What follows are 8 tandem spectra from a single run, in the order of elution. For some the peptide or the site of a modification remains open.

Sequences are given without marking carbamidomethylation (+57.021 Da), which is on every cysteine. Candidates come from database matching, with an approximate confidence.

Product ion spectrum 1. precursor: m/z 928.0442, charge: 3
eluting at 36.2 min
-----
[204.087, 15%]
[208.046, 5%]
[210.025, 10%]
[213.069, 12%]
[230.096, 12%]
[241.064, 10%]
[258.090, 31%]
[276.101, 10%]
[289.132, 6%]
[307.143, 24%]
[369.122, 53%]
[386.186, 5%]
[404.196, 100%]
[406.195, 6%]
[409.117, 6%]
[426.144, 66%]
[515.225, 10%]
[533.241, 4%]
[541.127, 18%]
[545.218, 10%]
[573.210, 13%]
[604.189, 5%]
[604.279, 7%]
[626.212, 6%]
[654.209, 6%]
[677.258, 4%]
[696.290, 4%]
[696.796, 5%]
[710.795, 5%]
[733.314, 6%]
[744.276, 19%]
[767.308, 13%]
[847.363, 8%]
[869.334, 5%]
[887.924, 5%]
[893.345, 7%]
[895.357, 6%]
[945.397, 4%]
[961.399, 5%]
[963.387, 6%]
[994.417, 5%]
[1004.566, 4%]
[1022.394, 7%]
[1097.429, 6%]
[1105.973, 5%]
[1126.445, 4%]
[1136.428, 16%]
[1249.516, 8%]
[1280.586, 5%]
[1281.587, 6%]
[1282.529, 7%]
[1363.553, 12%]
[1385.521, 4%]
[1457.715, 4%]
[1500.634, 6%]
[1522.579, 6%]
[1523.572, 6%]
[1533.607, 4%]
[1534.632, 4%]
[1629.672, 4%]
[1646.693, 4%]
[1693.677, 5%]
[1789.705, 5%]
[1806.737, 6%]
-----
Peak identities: 307.143 [y2+], 404.196 [y3+], 533.241 [y4+], 604.279 [y5+], 733.314 [y6+], 893.345 [y7+], 1022.394 [y8+], 1136.428 [y9+], 1249.516 [y10+], 1363.553 [y11+], 1500.634 [y12+], 963.387 [y15++], 258.090 [b2+], 369.122 [b3+], 426.144 [b4+], 573.210 [b5+], 744.276 [b7+], 994.417 [b9+], 1533.607 [b13+], 767.308 [b13++], 1646.693 [b14+], 945.397 [b16++], 289.132 [y2-H2O+], 386.186 [y3-H2O+], 515.225 [y4-H2O+], 409.117 [b4-NH3+], 1629.672 [b14-NH3+], 230.096 [a2+], 545.218 [a5+]
Sequence: CPQ[Ammonia-loss]GFNGIHCQHNINECEAEPCK
How sure: 0.75

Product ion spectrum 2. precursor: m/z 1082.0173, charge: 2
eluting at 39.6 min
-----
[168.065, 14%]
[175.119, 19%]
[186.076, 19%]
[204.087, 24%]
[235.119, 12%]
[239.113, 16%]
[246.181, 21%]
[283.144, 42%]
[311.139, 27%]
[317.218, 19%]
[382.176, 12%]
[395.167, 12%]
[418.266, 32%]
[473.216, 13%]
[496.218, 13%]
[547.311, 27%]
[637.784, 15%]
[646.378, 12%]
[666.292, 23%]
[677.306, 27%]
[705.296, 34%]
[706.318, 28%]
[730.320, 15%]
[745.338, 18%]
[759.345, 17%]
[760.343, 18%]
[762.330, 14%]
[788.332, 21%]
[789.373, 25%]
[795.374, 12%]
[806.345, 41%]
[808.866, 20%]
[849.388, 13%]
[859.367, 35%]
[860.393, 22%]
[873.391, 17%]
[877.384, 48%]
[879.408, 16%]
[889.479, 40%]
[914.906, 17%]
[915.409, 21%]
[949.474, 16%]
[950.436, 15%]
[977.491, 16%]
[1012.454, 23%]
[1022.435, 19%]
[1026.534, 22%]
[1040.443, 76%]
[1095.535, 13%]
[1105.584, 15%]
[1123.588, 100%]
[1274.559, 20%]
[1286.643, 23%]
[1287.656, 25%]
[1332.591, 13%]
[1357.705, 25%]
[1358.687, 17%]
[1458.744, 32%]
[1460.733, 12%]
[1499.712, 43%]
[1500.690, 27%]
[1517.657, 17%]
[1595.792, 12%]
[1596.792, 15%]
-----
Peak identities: 246.181 [y2+], 317.218 [y3+], 418.266 [y4+], 547.311 [y5+], 646.378 [y6+], 889.479 [y8+], 1026.534 [y9+], 1123.588 [y10+], 1286.643 [y11+], 1458.744 [y13+], 1595.792 [y14+], 311.139 [b2+], 382.176 [b3+], 705.296 [b6+], 806.345 [b7+], 877.384 [b8+], 1040.443 [b9+], 1274.559 [b11+], 637.784 [b11++], 666.292 [b12++], 1517.657 [b13+], 808.866 [b14++], 873.391 [b15++], 1105.584 [y10-H2O+], 788.332 [b7-H2O+], 859.367 [b8-H2O+], 1022.435 [b9-H2O+], 914.906 [b16-H2O++], 283.144 [a2+], 677.306 [a6+], 849.388 [a8+], 1012.454 [a9+], 235.119 [internal-PH], 239.113 [internal-HT], 395.167 [internal-AGEH], 473.216 [internal-HTAY], 915.409 [b16-H2O++ iso1], 1287.656 [y11+ iso1], 1596.792 [y14+ iso1]
Sequence: YFAGEHTAYPHGWVETAVK
How sure: 0.99

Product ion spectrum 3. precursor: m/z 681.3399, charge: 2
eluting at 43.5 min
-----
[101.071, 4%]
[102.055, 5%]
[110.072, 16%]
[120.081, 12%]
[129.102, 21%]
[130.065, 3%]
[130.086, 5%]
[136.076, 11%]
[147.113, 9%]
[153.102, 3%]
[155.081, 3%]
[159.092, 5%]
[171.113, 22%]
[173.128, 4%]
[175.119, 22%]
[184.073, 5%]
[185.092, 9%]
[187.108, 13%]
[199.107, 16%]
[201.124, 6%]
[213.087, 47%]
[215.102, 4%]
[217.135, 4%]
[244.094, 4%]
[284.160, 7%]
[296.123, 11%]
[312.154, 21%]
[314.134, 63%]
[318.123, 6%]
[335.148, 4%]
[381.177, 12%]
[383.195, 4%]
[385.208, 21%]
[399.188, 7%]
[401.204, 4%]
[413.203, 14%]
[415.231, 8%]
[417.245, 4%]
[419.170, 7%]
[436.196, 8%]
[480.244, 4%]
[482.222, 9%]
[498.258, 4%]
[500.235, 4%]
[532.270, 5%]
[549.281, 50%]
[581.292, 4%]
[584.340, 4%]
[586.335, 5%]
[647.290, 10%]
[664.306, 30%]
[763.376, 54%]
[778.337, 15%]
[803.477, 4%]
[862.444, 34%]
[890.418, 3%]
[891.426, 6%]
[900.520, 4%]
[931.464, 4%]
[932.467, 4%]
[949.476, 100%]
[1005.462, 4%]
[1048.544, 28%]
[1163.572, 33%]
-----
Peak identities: 175.119 [y1+], 335.148 [y2+], 436.196 [y3+], 549.281 [y4+], 664.306 [y5+], 763.376 [y6+], 862.444 [y7+], 949.476 [y8+], 1048.544 [y9+], 1163.572 [y10+], 199.107 [b2+], 314.134 [b3+], 413.203 [b4+], 500.235 [b5+], 318.123 [y2-NH3+], 419.170 [y3-NH3+], 931.464 [y8-H2O+], 296.123 [b3-H2O+], 482.222 [b5-H2O+], 581.292 [b6-H2O+], 171.113 [a2+], 385.208 [a4+], 185.092 [internal-PD-CO], 187.108 [internal-VS], 213.087 [internal-PD], 215.102 [internal-DV], 312.154 [internal-PDV], 399.188 [internal-PDVS], 401.204 [internal-DVSV], 498.258 [internal-PDVSV], 932.467 [y8-H2O+ iso1]
Sequence: TPDVSVVDLTCR
How sure: 0.99

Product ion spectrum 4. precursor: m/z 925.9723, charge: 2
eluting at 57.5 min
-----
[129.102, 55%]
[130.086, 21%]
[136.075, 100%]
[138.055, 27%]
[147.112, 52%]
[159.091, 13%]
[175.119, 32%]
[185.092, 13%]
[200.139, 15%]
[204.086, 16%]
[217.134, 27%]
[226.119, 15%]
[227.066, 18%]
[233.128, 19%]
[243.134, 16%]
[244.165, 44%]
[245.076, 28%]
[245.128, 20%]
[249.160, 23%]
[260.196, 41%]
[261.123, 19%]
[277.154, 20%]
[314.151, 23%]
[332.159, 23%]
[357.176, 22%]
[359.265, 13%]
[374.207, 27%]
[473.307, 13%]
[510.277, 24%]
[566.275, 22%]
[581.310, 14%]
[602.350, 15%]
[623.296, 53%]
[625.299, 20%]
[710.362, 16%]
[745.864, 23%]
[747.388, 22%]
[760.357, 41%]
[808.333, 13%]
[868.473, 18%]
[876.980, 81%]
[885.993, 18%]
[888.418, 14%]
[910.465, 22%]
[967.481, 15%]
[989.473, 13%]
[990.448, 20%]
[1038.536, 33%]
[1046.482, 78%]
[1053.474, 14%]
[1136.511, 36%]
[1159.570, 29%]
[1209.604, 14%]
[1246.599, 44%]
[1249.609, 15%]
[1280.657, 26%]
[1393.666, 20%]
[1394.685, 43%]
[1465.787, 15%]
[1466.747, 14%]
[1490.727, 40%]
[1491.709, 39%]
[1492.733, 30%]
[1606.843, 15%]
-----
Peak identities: 147.112 [y1+], 260.196 [y2+], 359.265 [y3+], 473.307 [y4+], 602.350 [y5+], 808.333 [b7+], 1136.511 [b10+], 625.299 [b11++], 129.102 [y1-H2O+], 130.086 [y1-NH3+], 1393.666 [y12-NH3+], 510.277 [b5-H3PO4+], 581.310 [b6-H3PO4+], 710.362 [b7-H3PO4+], 910.465 [b9-H3PO4+], 990.448 [b9-H2O+], 1038.536 [b10-H3PO4+], 1280.657 [b12-H3PO4+], 747.388 [b14-H3PO4++], 1606.843 [b15-H3PO4+], 200.139 [a2+], 876.980 [precursor-H3PO4++], 357.176 [internal-LEN]
Sequence: NLRGS[Phospho]AESLQLENVLK
How sure: 0.95

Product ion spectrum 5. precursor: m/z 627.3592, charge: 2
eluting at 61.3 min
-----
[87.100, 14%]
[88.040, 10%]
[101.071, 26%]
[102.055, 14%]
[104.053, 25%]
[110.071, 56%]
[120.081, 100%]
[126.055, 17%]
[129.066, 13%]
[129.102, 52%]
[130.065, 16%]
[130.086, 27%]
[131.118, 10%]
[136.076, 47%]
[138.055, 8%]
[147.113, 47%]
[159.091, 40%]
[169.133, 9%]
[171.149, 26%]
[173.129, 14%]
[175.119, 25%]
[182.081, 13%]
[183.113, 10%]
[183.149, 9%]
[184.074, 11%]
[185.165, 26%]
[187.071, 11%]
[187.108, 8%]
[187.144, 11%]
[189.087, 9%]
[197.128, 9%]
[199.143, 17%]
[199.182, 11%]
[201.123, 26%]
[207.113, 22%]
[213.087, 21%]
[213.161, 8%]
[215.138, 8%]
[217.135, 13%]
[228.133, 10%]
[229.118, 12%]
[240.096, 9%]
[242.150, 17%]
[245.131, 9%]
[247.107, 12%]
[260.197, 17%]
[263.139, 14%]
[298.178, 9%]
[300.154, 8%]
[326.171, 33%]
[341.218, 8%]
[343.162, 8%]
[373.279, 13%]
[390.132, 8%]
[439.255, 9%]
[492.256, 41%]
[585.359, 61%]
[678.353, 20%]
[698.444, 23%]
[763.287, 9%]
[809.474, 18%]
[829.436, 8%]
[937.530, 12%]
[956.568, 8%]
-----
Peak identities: 147.113 [y1+], 260.197 [y2+], 373.279 [y3+], 585.359 [y5+], 698.444 [y6+], 187.071 [b2+], 300.154 [b3+], 129.102 [y1-H2O+], 130.086 [y1-NH3+], 809.474 [y7-NH3+], 937.530 [y8-NH3+], 88.040 [D immonium], 101.071 [Q immonium]
Sequence: ADLQQLPDILK
How sure: 0.99

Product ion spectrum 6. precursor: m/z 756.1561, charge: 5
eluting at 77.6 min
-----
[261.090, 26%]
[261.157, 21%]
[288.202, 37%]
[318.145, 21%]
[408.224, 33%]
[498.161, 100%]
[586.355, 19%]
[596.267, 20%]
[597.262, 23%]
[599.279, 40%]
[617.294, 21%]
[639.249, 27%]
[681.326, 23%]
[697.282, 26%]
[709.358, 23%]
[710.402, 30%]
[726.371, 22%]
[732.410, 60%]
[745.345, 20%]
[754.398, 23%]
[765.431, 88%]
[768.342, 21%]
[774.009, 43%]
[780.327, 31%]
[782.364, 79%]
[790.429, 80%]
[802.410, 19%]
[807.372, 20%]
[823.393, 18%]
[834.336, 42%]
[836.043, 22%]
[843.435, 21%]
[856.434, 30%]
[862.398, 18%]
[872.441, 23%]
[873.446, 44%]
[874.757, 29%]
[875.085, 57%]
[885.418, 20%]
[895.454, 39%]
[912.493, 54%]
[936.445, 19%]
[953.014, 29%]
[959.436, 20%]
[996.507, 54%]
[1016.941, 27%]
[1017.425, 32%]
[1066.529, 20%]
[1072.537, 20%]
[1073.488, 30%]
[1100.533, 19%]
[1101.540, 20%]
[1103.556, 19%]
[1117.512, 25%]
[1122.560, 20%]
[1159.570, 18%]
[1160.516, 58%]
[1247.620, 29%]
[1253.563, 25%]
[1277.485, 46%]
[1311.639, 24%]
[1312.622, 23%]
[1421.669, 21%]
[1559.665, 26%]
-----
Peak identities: 697.282 [y6+], 834.336 [y7+], 1277.485 [y11+], 639.249 [y11++], 1559.665 [y14+], 780.327 [y14++], 959.436 [y17++], 1016.941 [y18++], 1073.488 [y19++], 1160.516 [y21++], 774.009 [y21+++], 1253.563 [y23++], 836.043 [y23+++], 726.371 [b7+], 873.446 [b8+], 596.267 [b6-NH3+], 709.358 [b7-NH3+], 856.434 [b8-NH3+], 1103.556 [b10-H2O+]
Sequence: AGLQNELFFTFSVSSLDTEKGPKPCADHSCESSK via the M+3 peak
How sure: 0.90

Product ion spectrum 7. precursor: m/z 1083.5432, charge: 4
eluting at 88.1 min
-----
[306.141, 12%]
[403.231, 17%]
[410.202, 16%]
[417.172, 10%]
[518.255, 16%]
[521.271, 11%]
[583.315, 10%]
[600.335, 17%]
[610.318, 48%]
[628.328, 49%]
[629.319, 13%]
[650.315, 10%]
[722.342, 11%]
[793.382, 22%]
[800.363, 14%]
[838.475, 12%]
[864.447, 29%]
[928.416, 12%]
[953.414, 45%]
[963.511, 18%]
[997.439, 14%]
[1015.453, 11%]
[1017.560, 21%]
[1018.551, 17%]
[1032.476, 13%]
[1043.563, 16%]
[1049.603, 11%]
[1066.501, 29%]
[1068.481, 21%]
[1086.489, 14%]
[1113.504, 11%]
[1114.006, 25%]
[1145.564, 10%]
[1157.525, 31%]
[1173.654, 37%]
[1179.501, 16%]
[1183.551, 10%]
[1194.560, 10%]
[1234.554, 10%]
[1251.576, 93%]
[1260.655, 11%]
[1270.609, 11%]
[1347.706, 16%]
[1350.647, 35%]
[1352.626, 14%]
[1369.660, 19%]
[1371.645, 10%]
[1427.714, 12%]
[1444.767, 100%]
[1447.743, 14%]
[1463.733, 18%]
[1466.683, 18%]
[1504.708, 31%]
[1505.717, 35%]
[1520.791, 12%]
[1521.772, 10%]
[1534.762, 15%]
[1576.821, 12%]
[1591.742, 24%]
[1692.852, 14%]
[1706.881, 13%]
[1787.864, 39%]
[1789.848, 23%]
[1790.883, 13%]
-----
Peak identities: 521.271 [y4+], 650.315 [y5+], 864.447 [y7+], 963.511 [y8+], 1173.654 [y10+], 1347.706 [y12+], 1444.767 [y13+], 1179.501 [b11+]
Sequence: APEGMSNESYIWDLENPNRPEITLKPSSPLVTLEYNPK via the M+2 peak
How sure: 0.60

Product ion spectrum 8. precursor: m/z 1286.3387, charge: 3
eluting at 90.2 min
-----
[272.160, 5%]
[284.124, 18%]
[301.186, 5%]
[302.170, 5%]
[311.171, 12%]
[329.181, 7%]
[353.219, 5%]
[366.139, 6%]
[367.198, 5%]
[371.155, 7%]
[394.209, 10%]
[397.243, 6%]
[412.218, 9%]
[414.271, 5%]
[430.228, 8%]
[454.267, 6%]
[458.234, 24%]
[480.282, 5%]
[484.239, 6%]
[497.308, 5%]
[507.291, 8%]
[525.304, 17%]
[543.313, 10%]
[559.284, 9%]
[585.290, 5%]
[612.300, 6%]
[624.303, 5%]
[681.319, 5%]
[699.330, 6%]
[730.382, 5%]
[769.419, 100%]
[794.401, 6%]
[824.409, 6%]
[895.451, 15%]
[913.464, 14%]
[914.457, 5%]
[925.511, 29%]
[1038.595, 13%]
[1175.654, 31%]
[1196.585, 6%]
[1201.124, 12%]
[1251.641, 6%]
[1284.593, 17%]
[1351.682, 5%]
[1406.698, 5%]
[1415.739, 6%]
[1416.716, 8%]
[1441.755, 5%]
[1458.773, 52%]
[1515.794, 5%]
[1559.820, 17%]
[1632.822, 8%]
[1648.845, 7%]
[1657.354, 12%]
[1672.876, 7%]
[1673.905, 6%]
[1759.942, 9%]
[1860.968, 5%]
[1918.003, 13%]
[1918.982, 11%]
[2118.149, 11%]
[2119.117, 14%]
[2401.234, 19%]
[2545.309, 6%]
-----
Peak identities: 458.234 [y4+], 559.284 [y5+], 769.419 [y7+], 925.511 [y9+], 1038.595 [y10+], 1175.654 [y11+], 1458.773 [y14+], 1559.820 [y15+], 1759.942 [y17+], 1860.968 [y18+], 1918.003 [y19+], 2401.234 [y24+], 1201.124 [y24++], 1251.641 [y25++], 1415.739 [y29++], 1515.794 [y31++], 1657.354 [y34++], 329.181 [b4+], 543.313 [b6+], 913.464 [b10+], 1441.755 [y14-NH3+], 1648.845 [y34-NH3++], 311.171 [b4-H2O+], 525.304 [b6-H2O+], 895.451 [b10-H2O+], 301.186 [a4+], 272.160 [internal-ASL], 284.124 [internal-PAD], 302.170 [internal-SLT], 371.155 [internal-PADS], 480.282 [internal-PLTPA], 484.239 [internal-PADSL]
Sequence: LGASLTPADSLGASLTPADSLGTSLTPADHLGVPLTPADR via the M+1 peak
How sure: 0.95

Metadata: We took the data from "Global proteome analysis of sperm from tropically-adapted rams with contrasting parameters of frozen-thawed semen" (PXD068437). The biological material was derived from Ovis aries. Label-free shotgun proteomics of sperm from tropically adapted hair rams classified as high or low semen freezability based on the loss of post-thaw motility. Each ram contributed two pooled sperm samples, from odd- and even-numbered collection days, each run in technical duplicate. The aim was to find proteins linked to sperm cryotolerance. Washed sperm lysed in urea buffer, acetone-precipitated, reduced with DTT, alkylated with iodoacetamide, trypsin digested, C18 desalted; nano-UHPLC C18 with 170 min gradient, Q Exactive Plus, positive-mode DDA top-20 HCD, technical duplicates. The sample: strain: hair sheep. The enzyme used for digestion was trypsin. Spectra from Q Exactive Plus.